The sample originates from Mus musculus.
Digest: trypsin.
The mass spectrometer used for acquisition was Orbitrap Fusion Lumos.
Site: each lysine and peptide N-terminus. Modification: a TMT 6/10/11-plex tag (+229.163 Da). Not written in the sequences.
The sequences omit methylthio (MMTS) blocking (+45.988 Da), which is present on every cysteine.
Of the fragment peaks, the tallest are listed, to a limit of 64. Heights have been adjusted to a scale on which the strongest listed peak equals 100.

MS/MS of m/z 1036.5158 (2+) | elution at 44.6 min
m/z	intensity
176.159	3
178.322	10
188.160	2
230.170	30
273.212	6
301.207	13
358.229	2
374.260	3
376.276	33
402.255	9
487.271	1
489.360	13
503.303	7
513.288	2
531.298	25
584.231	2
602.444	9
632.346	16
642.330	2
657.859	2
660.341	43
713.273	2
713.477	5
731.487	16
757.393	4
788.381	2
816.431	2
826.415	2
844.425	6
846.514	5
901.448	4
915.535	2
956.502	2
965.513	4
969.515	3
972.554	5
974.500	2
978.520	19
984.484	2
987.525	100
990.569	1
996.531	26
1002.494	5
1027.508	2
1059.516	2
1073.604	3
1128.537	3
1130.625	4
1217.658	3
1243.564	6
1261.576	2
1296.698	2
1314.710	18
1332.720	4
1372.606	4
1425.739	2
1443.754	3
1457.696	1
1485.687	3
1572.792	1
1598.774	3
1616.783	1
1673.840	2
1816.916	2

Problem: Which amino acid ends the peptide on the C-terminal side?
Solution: Lysine (K)

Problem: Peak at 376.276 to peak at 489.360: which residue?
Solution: The residue mass of leucine or isoleucine (L/I) is 113.084, which matches the gap of 113.084.

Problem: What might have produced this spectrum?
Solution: ATEEPSGTGS[Phospho]DELIK
Match confidence: secure, 99%

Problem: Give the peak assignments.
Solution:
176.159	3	?
178.322	10	?
188.160	2	?
230.170	30	intact tag
273.212	6	a1+
301.207	13	b1+
358.229	2	?
374.260	3	a2+
376.276	33	y1+
402.255	9	b2+
487.271	1	?
489.360	13	y2+
503.303	7	a3+
513.288	2	b3-H2O+
531.298	25	b3+
584.231	2	?
602.444	9	y3+
632.346	16	a4+
642.330	2	b4-H2O+
657.859	2	y11-H3PO4++
660.341	43	b4+
713.273	2	?
713.477	5	y4-H2O+
731.487	16	y4+
757.393	4	b5+
788.381	2	?
816.431	2	a6+
826.415	2	b6-H2O+
844.425	6	b6+
846.514	5	y5+
901.448	4	b7+
915.535	2	y6-H3PO4+
956.502	2	?
965.513	4	?
969.515	3	?
972.554	5	y7-H3PO4+
974.500	2	a8+
978.520	19	?
984.484	2	b8-H2O+
987.525	100	precursor-H3PO4++
990.569	1	?
996.531	26	?
1002.494	5	b8+
1027.508	2	precursor-H2O++
1059.516	2	b9+
1073.604	3	y8-H3PO4+
1128.537	3	b10-H3PO4+
1130.625	4	y9-H3PO4+
1217.658	3	y10-H3PO4+
1243.564	6	b11-H3PO4+
1261.576	2	?
1296.698	2	?
1314.710	18	y11-H3PO4+
1332.720	4	?
1372.606	4	b12-H3PO4+
1425.739	2	?
1443.754	3	y12-H3PO4+
1457.696	1	?
1485.687	3	b13-H3PO4+
1572.792	1	y13-H3PO4+
1598.774	3	b14-H3PO4+
1616.783	1	?
1673.840	2	y14-H3PO4+
1816.916	2	?